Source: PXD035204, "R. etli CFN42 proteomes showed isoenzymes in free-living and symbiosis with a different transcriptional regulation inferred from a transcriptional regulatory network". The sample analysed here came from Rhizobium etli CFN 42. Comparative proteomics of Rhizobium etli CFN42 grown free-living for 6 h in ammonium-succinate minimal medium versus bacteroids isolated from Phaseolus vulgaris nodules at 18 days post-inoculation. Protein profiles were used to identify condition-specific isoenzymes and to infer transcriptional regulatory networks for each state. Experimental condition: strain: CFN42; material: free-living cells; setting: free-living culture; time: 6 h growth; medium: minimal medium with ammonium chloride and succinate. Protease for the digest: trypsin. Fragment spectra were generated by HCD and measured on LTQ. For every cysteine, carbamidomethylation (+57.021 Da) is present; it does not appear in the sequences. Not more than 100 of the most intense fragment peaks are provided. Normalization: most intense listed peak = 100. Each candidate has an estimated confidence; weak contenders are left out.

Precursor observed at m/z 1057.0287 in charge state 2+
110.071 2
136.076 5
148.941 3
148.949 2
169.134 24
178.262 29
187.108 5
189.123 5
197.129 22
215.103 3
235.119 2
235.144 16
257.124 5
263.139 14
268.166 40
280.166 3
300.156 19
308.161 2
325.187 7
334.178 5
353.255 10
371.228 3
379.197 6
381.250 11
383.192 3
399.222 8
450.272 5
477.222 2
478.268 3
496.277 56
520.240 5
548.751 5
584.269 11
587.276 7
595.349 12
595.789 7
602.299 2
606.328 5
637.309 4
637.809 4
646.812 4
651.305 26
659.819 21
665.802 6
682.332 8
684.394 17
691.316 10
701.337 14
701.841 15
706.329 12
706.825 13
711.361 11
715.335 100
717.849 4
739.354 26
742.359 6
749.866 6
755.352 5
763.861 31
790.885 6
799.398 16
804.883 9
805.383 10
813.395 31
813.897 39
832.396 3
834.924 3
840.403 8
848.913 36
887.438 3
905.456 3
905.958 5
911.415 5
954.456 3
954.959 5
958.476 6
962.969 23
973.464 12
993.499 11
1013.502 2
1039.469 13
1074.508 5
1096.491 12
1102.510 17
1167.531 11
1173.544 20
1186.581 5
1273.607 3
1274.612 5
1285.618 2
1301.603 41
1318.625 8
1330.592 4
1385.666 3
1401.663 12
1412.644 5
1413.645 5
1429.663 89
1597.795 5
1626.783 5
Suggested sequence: VYAGPNHPHEAQQPVALDVA
Reliability: 0.99
Lower-ranked matches: -
Chemical formula: C94H141N27O29 | Precursor mass error: +1.9 ppm | Intensity explained: 74% | Measured neutral mass: 2112.043 Da | Residues whose order the peaks leave open: V1-Y2, G4-N6, P8-H9, V19-A20
Peaks accounted for: 110.071 -> Imm-H, 136.076 -> Imm-Y, 169.134 -> internal PV-28, 187.108 -> internal DV-28, 189.123 -> y_2, 197.129 -> internal PV, 215.103 -> internal DV, 235.119 -> internal HP, 235.144 -> a_2, 257.124 -> internal QQ, 263.139 -> b_2, 268.166 -> internal PVA, 300.156 -> internal ALD, 325.187 -> internal QPV, 334.178 -> b_3, 381.250 -> internal PVAL, 399.222 -> y_4-18, 496.277 -> internal PVALD, 587.276 -> b_11^2+, 595.349 -> internal PVALDV, 602.299 -> b_6, 651.305 -> b_12^2+, 684.394 -> y_7, 691.316 -> internal PHEAQQ, 706.329 -> b_13-18^2+, 706.825 -> b_13-17^2+, 711.361 -> a_7, 715.335 -> b_13^2+, 739.354 -> b_7, 755.352 -> b_14-17^2+, 763.861 -> b_14^2+, 804.883 -> b_15-17^2+, 805.383 -> b_15-17^2+ 13C, 813.395 -> b_15^2+, 813.897 -> b_15^2+ 13C, 840.403 -> b_16-17^2+, 848.913 -> b_16^2+, 905.456 -> b_17^2+, 905.958 -> b_17^2+ 13C, 954.456 -> b_18-17^2+, 954.959 -> b_18-17^2+ 13C, 962.969 -> b_18^2+, 973.464 -> b_9, 1074.508 -> a_10, 1102.510 -> b_10, 1173.544 -> b_11, 1273.607 -> a_12, 1301.603 -> b_12, 1401.663 -> a_13, 1412.644 -> b_13-17, 1413.645 -> b_13-17 13C, 1429.663 -> b_13